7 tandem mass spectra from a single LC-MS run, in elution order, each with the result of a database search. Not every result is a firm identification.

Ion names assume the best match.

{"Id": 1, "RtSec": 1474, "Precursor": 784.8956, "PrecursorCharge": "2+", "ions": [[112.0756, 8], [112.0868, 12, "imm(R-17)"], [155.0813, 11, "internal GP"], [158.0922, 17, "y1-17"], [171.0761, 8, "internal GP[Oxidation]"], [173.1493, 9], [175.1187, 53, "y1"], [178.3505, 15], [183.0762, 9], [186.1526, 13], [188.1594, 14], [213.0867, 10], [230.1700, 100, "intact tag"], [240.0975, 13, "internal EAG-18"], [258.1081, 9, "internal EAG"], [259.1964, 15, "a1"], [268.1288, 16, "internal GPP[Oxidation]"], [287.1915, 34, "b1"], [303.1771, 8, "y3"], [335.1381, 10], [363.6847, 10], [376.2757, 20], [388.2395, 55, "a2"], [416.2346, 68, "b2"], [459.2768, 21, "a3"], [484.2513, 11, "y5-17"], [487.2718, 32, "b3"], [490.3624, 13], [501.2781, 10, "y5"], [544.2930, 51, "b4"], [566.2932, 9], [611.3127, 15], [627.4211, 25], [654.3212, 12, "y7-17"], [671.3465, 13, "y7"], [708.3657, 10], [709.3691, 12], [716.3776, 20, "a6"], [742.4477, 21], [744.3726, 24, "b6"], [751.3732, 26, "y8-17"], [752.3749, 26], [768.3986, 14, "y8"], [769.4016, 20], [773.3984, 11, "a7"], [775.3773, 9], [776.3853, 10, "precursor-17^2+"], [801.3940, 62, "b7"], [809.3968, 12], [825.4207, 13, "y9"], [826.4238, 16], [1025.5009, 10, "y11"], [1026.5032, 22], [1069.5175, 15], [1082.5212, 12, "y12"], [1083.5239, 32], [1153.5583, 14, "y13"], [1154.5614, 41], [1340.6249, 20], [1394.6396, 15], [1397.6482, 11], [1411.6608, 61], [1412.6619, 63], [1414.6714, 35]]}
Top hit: [TMT6plex]-GEAGP[Oxidation]SGPP[Oxidation]GPTGAR (prob. 75%)

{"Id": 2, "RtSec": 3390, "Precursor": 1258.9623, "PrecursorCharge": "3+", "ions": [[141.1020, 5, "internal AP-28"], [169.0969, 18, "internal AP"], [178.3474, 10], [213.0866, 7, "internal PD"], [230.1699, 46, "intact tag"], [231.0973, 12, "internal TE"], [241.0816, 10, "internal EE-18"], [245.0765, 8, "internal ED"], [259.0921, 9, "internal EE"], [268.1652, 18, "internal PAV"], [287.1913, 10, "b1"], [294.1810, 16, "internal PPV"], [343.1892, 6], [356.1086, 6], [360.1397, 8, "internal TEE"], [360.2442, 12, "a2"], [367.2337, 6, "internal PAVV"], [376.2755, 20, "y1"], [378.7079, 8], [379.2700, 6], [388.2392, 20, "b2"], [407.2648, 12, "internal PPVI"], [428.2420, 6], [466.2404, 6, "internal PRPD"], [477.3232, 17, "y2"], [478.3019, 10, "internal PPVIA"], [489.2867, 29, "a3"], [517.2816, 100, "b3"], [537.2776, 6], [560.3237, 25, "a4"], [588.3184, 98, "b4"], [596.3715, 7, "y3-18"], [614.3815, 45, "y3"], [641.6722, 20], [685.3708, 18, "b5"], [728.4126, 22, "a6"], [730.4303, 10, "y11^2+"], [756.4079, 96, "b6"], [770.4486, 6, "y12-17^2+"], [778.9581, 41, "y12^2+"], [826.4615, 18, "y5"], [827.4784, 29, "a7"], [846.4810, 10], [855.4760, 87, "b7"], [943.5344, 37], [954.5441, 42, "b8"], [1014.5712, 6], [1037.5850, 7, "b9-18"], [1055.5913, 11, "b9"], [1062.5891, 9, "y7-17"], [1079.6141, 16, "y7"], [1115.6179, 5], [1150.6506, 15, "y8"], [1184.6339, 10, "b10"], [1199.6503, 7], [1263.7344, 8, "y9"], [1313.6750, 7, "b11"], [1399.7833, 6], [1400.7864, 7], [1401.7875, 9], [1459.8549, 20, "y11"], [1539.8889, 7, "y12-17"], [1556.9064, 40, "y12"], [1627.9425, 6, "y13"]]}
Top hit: [TMT6plex]-GTEAPAVVTEEEDDDEETAPPVIAPRPDHTK[TMT6plex] at M+1 (prob. 99%)
Calculated mass: 3772.8685 Da

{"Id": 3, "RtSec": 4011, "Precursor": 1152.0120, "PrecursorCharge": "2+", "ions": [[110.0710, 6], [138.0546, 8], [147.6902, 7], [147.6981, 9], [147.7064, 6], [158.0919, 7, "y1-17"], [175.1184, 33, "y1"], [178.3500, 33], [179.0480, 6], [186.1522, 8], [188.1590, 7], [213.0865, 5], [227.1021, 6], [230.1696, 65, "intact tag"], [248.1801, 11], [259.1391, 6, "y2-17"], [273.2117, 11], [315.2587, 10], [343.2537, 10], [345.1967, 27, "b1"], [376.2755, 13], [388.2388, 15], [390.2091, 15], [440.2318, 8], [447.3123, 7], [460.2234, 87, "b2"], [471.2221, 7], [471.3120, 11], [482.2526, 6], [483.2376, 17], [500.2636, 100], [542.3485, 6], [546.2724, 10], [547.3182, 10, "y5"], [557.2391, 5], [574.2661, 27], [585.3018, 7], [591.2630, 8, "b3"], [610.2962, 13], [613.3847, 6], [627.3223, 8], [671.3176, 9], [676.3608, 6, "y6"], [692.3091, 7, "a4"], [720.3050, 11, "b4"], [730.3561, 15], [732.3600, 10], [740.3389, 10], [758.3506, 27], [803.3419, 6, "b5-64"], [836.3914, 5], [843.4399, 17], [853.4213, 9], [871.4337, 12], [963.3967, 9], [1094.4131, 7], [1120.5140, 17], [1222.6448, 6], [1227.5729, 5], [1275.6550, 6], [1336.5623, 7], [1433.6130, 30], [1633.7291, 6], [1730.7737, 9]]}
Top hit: [TMT6plex]-DDMEM[Oxidation]C[Carbamidomethyl]ELNLEETGLTR at M+2 (prob. 50%) or [TMT6plex]-DDMEM[Oxidation]C[Carbamidomethyl]ELN[Deamidated]LEETGLTR at M+1 (prob. 35%)

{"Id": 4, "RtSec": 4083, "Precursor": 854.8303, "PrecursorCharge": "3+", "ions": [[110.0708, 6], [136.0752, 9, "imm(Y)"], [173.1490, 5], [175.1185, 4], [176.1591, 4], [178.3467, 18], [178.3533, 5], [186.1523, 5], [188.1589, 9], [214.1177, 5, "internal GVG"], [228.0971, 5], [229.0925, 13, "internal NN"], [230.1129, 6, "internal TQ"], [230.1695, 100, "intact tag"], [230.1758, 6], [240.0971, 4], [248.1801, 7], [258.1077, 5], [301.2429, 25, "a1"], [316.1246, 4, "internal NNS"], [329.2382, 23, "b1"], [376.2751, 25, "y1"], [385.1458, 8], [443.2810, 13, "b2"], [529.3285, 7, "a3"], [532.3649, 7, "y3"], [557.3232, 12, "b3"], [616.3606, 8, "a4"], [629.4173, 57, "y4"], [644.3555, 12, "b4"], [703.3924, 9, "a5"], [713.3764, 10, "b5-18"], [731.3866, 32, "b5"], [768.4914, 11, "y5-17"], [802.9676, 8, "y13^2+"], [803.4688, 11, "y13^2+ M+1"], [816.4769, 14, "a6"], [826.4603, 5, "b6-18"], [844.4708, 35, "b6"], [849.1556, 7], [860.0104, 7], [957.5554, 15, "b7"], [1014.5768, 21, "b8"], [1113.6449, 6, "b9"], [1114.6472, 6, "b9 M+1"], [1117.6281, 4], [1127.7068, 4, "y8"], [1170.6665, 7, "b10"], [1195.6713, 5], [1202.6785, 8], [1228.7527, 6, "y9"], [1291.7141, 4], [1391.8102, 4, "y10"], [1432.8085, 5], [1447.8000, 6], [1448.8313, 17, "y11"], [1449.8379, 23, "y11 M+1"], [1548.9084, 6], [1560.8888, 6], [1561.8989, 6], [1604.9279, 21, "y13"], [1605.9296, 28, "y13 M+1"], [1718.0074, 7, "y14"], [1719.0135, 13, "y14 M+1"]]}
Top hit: [TMT6plex]-VNNSSLIGVGYTQTLRPGVK[TMT6plex] at M+1 (prob. 90%)
Calculated mass: 2560.4743 Da

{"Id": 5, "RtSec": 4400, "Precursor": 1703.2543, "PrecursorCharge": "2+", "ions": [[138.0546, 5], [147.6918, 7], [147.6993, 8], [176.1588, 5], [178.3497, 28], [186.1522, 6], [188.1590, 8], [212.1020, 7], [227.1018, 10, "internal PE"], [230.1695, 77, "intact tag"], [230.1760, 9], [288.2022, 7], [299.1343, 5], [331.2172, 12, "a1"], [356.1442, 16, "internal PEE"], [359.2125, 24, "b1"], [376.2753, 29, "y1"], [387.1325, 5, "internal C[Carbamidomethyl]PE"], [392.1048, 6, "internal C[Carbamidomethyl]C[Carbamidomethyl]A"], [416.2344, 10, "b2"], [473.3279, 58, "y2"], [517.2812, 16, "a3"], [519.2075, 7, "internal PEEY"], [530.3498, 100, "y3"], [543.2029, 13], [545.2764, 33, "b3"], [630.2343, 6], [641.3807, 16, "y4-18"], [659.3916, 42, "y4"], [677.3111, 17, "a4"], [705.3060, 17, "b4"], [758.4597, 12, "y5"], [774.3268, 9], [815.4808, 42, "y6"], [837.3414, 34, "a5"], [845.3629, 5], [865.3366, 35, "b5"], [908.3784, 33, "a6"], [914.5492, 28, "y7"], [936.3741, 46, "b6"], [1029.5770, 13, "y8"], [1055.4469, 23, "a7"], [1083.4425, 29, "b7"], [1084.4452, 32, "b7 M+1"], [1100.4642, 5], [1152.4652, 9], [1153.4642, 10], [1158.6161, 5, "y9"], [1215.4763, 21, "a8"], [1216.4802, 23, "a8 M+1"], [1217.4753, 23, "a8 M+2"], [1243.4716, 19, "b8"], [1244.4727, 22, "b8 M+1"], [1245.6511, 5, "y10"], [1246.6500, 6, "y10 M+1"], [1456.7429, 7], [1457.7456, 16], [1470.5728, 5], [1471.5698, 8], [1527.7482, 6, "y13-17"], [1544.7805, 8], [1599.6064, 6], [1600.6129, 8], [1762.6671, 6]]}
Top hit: [TMT6plex]-EGEC[Carbamidomethyl]C[Carbamidomethyl]AFC[Carbamidomethyl]PEEYVSPN[Deamidated]SEDVGVEGPK[TMT6plex] at M+1 (prob. 85%) or [TMT6plex]-EGEC[Carbamidomethyl]C[Carbamidomethyl]AFC[Carbamidomethyl]PEEYVSPNSEDVGVEGPK[TMT6plex] at M+2 (prob. 5%)
Calculated mass: 3403.4936 Da

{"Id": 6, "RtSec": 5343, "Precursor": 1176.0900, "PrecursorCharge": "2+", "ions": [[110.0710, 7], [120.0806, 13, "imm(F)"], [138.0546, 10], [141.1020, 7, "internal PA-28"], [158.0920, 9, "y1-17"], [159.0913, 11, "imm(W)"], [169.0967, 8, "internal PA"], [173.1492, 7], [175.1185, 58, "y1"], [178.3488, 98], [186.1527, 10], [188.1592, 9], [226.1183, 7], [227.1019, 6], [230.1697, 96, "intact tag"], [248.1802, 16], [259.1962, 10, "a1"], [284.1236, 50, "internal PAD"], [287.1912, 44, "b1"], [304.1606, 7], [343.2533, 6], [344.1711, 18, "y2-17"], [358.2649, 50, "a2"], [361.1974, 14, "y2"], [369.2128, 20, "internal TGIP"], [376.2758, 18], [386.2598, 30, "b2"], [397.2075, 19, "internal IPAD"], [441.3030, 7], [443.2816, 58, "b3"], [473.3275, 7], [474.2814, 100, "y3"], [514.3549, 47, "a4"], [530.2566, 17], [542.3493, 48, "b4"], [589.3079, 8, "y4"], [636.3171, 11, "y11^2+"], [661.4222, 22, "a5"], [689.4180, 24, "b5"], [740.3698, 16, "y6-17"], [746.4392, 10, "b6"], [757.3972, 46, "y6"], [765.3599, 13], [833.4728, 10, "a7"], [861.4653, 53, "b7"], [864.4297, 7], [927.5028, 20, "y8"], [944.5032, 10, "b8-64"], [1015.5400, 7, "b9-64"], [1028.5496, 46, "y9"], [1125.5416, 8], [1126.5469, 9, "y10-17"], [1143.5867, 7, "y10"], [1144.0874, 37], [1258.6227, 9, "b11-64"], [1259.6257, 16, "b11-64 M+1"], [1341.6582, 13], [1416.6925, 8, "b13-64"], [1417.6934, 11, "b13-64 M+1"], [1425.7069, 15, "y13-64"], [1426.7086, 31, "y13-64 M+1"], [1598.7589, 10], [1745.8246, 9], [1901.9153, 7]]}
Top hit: [TMT6plex]-GVGVFGDM[Oxidation]AQDTGIPADIWR at M+1 (prob. 99%)
Calculated mass: 2349.1626 Da

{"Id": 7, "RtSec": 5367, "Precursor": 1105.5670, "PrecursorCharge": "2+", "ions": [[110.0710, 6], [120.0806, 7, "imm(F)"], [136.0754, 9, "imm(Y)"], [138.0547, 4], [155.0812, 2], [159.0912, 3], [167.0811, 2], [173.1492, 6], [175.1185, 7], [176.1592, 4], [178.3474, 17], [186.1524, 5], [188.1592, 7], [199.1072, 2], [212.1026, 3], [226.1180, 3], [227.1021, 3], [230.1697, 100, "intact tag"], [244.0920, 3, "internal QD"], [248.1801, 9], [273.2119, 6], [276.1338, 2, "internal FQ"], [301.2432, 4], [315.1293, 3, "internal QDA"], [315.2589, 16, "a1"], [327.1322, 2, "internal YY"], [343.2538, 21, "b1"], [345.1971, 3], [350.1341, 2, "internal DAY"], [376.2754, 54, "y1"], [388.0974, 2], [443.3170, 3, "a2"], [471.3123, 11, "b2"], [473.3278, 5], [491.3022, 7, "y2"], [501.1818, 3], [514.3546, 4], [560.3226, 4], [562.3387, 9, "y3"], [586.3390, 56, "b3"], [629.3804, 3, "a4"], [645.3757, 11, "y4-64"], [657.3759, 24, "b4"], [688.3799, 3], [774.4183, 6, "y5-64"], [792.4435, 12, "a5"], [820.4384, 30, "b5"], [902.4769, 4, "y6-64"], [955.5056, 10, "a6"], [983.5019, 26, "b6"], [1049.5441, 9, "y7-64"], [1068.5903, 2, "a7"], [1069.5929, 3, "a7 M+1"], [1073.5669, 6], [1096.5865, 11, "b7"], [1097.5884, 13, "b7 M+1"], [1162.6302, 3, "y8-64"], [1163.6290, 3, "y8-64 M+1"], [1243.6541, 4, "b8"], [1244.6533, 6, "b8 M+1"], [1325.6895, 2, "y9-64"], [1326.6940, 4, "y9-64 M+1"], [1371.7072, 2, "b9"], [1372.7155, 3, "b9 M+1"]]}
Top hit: [TMT6plex]-LQDAYYIFQEM[Oxidation]ADK[TMT6plex] at M+1 (prob. 99%)
Calculated mass: 2208.1179 Da

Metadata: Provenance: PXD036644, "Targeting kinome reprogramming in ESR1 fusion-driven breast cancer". Organisms in this study: Homo sapiens and Mus musculus. The study profiles proteome, phosphoproteome and enriched kinome of estrogen receptor-positive breast cancer patient-derived xenograft tumors, including ESR1 fusion-driven models, to find kinase reprogramming that could be targeted. Tumors were compared in multiplexed TMT experiments with deep fractionation and by targeted kinobead assays. Digestion enzyme: trypsin. Setup: LTQ Orbitrap, HCD.